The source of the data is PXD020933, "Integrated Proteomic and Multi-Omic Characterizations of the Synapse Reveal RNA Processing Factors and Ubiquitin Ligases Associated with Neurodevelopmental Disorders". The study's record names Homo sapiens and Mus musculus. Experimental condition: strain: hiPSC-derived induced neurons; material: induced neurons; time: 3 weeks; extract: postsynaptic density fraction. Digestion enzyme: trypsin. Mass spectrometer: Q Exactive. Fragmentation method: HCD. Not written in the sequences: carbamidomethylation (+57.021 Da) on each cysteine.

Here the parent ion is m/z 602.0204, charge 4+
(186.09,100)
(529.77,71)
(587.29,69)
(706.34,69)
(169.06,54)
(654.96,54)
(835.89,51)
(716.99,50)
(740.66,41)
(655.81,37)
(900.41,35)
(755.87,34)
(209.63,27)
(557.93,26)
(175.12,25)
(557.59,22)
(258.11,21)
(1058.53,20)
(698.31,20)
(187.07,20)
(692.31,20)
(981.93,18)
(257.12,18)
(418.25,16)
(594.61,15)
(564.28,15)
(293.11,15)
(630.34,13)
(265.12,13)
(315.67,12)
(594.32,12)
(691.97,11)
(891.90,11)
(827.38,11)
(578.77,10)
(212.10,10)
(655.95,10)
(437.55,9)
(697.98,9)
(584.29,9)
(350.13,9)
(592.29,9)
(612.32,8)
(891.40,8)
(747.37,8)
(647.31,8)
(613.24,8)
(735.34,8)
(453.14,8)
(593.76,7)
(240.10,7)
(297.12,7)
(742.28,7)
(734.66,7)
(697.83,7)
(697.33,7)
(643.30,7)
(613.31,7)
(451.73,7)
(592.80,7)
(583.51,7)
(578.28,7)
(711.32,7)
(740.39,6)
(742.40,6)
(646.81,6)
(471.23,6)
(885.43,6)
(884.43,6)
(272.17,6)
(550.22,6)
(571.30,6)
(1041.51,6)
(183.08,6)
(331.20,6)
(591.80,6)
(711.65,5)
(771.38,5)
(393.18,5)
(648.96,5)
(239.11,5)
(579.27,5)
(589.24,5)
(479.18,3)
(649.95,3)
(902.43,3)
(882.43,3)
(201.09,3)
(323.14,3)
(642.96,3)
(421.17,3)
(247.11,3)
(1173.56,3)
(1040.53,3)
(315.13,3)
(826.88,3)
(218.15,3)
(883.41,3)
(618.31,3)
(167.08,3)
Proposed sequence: GQAGEYECVTHN(+0.98)GVNSAPDSRR
Assignment confidence: secure
Other candidates: n/a
PTMs: deamidation on N12
Chemical formula: C96H149N33O38S
Mass error: +2.6 ppm
Share of listed intensity explained: 79%
Bond coverage: 15 of 21
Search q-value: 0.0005
Observed mass: 2404.052 Da
Order not fixed by the main ion series: G1-Q2, G13-V14, N15-A17, P18-D19, S20-R21
Interpreted peaks: 169.06 is b2-NH3+ | 175.12 is y1+ | 186.09 is b2+ | 187.07 is int. GE | 209.63 is y3++ | 239.11 is b3-H2O+ | 240.10 is b3-NH3+ | 257.12 is b3+ | 258.11 is int. AGE | 265.12 is int. EY-CO | 293.11 is int. EY | 297.12 is b4-NH3+ | 315.67 is y5++ | 350.13 is int. GEY | 418.25 is y3+ | 421.17 is int. AGEY | 437.55 is y12+++ | 451.73 is y8++ | 453.14 is int. YEC | 471.23 is y13+++ | 479.18 is int. GEYE | 529.77 is y10++ | 557.59 is y15+++ | 557.93 is y15+++ 13C | 578.28 is y11-H2O++ | 578.77 is y11-NH3++ | 587.29 is y11++ | 612.32 is y5-H2O+ | 630.34 is y5+ | 646.81 is y12-H2O++ | 647.31 is y12-NH3++ | 654.96 is y17+++ | 655.81 is y12++ | 697.33 is y13-H2O++ | 697.83 is y13-NH3++ | 697.98 is y18+++ | 698.31 is y18+++ 13C | 706.34 is y13++ | 716.99 is y19+++ | 740.66 is y20+++ | 755.87 is y14++ | 771.38 is y7-NH3+ | 826.88 is y15-H2O++ | 827.38 is y15-NH3++ | 835.89 is y15++ | 884.43 is y8-H2O+ | 885.43 is y8-NH3+ | 891.40 is y16-H2O++ | 891.90 is y16-NH3++ | 900.41 is y16++ | 981.93 is y17++ | 1040.53 is y10-H2O+ | 1041.51 is y10-NH3+ | 1058.53 is y10+ | 1173.56 is y11+